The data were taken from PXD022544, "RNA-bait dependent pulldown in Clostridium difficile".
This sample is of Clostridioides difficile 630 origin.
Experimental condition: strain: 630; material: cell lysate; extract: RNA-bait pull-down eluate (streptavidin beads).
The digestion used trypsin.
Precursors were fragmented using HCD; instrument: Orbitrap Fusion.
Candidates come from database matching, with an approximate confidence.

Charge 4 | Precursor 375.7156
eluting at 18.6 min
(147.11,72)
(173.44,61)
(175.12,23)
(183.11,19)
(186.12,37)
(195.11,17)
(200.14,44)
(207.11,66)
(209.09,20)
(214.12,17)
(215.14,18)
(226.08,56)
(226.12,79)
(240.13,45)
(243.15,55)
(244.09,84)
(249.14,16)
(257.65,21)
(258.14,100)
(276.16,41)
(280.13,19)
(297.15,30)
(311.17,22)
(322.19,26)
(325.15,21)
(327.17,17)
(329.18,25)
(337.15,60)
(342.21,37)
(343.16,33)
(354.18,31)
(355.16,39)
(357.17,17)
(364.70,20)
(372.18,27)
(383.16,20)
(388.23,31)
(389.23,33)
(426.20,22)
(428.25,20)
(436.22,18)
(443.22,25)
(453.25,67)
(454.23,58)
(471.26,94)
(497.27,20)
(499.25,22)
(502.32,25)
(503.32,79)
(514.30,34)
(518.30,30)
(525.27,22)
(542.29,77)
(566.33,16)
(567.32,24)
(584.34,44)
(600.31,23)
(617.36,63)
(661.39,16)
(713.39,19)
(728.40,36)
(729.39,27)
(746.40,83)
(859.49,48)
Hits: {"VAKENVLENKVEK": "very strong"}
PTMs: none
Chemical formula: C65H114N18O22
Monoisotopic mass: 1498.8355 Da
Precursor mass error: -1.5 ppm
Explained intensity: 40%
Source protein: Ribosomal protein L11 methyltransferase (prmA, Q182D8)
Protein positions: 215-227
Taxon: Clostridioides difficile
Measured neutral mass: 1498.833 Da
Assigned peaks:
(147.11,72) = y1
(173.44,61) = none
(175.12,23) = none
(183.11,19) = none
(186.12,37) = none
(195.11,17) = none
(200.14,44) = none
(207.11,66) = none
(209.09,20) = none
(214.12,17) = none
(215.14,18) = none
(226.08,56) = none
(226.12,79) = none
(240.13,45) = none
(243.15,55) = none
(244.09,84) = none
(249.14,16) = none
(257.65,21) = none
(258.14,100) = y2-H2O
(276.16,41) = y2
(280.13,19) = none
(297.15,30) = none
(311.17,22) = internal AKE-H2O
(322.19,26) = none
(325.15,21) = internal ENV-H2O
(327.17,17) = none
(329.18,25) = internal AKE
(337.15,60) = none
(342.21,37) = internal NKV
(343.16,33) = internal ENV
(354.18,31) = none
(355.16,39) = none
(357.17,17) = none
(364.70,20) = y6-H2O 2+
(372.18,27) = none
(383.16,20) = none
(388.23,31) = none
(389.23,33) = none
(426.20,22) = none
(428.25,20) = b4
(436.22,18) = none
(443.22,25) = internal AKEN
(453.25,67) = none
(454.23,58) = none
(471.26,94) = internal KENV
(497.27,20) = none
(499.25,22) = none
(502.32,25) = none
(503.32,79) = y4
(514.30,34) = a5
(518.30,30) = none
(525.27,22) = b5-NH3
(542.29,77) = b5
(566.33,16) = none
(567.32,24) = none
(584.34,44) = none
(600.31,23) = none
(617.36,63) = y5
(661.39,16) = none
(713.39,19) = none
(728.40,36) = y6-H2O
(729.39,27) = none
(746.40,83) = y6
(859.49,48) = y7